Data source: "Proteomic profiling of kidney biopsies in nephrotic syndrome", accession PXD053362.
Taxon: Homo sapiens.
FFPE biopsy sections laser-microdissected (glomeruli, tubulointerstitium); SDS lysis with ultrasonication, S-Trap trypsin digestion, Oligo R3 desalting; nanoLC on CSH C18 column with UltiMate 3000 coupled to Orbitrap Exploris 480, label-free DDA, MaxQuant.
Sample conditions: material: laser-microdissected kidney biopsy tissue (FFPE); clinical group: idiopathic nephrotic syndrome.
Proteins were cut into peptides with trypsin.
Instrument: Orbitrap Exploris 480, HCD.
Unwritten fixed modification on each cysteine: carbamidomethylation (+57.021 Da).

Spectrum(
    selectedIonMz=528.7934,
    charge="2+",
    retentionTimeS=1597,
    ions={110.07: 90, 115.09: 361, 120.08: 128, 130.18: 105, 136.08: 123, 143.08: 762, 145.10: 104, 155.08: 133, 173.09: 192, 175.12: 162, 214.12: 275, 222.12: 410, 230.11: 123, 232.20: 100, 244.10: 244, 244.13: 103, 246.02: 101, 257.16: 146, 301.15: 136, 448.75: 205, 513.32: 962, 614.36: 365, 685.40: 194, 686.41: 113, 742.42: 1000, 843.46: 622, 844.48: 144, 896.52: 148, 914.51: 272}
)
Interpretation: AAATGATPIAGR
Match probability: 0.99
Alternatives: none close
Elemental formula: C44H77N15O15 | Theoretical neutral mass: 1055.5724 Da | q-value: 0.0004 | Termini: one end was not made by the enzyme | Residues the ladder does not order: P8-G11
Ions assigned: a2 = 115.09, b2 = 143.08, int. AT-CO = 145.10, int. AT-H2O = 155.08, int. AT = 173.09, y1 = 175.12, b3 = 214.12, int. ATG = 230.11, int. AATG = 301.15, y10-H2O 2+ = 448.75, y5 = 513.32, y6 = 614.36, y7 = 685.40, y8 = 742.42, y9 = 843.46, y10 = 914.51